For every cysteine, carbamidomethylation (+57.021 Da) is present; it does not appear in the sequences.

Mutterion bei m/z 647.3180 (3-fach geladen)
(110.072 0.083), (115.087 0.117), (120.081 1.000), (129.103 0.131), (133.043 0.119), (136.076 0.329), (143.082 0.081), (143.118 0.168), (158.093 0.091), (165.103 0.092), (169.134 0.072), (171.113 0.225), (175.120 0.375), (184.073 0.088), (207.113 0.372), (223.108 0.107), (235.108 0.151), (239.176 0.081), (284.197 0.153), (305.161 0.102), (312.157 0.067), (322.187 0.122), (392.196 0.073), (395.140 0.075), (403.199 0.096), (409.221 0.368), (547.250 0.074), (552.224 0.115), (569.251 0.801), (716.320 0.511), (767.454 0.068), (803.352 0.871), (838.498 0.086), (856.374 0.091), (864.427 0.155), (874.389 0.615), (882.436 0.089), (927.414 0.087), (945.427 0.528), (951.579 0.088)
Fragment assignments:
120.081,imm F
803.352,y6
569.251,y4
874.389,y7
945.427,y8
716.320,y5
175.120,y1
207.113,FS-CO internal
409.221,y3
136.076,imm Y
171.113,b2
143.118,a2
864.427,b9-H2O
284.197,b3
235.108,FS internal
322.187,y2
133.043,imm C(cam)
115.087,AA-CO internal
552.224,y4-NH3
305.161,y2-NH3
158.093,y1-NH3
856.374,y7-H2O
882.436,b9
927.414,y8-H2O
143.082,AA internal
395.140,SFC internal
392.196,y3-NH3
Peptide: IGLFSYGSGLAASFCSFR, probability 99%
Mass error: +1.2 ppm
Share of listed intensity explained: 87%
Bond coverage: 11 of 17
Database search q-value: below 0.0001
Protein match: Hydroxymethylglutaryl-CoA synthase (NCU03922, Q1K5Z3)
Location: 361-378
Protein's organism: Neurospora crassa
Precursor neutral mass: 1938.932 Da
Order not shown by the fragments: I1-G2, F4-G9

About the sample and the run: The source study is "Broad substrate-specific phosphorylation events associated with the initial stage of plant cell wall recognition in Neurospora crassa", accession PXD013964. The sample derives from Neurospora crassa. Recorded for this sample: strain: FGSC 2489; genotype: wild type; medium: Vogel's salts, pre-grown on 2% sucrose; treatment: cellobiose; dose: 0.5%; time: 2 minute. Protease for the digest: trypsin. Note that the instrument was Q Exactive.